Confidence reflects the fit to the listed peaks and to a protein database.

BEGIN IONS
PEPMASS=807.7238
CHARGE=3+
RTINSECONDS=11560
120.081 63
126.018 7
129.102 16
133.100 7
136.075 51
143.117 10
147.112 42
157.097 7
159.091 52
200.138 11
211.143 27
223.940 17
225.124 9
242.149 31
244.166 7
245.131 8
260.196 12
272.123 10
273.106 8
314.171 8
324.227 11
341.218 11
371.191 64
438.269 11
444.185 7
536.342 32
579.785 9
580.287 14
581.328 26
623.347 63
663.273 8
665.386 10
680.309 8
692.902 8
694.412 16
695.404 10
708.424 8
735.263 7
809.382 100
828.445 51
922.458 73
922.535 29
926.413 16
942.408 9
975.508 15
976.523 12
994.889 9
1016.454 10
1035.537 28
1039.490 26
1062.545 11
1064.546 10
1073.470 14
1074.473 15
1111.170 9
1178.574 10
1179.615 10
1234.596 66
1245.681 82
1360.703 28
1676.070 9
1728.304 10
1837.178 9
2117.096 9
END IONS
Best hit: WGQYHTSVGGLGDSFYEYLLK selected as M+1
Est. probability: 90%
Formula: C114H158N26O33 | Monoisotopic mass: 2419.1485 Da | Intensity explained: 35% | Bond coverage: 10 of 20 | Source protein: Mannosyl-oligosaccharide 1,2-alpha-mannosidase IB (MAN1A2, O60476) | Precursor neutral mass: 2420.150 Da (M+1 peak) | Order not fixed by the main ion series: W1-G9, G12-D13, Y18-L19
Identified fragments: 120.081 [imm F], 129.102 [y1-H2O], 136.075 [imm Y], 147.112 [y1], 159.091 [imm W], 260.196 [y2], 536.342 [y4], 580.287 [y9-H2O 2+], 665.386 [y5], 828.445 [y6], 942.408 [b8-NH3], 975.508 [y7], 1016.454 [b9], 1062.545 [y8], 1073.470 [b10], 1074.473 [b10 isotope], 1234.596 [y10]

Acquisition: This sample is of Homo sapiens origin. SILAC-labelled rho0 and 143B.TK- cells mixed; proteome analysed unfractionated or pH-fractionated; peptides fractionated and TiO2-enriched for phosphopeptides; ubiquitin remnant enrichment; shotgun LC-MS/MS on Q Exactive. Sample details: material: cells; strain: 143B.TK- and its rho0 derivative (mixed); method: SILAC labelling, Q Exactive; silac mix: rho0 cells versus parental 143B.TK- cells; fraction: pH 4. Protein digestion was performed with trypsin. Precursor fragmentation: HCD.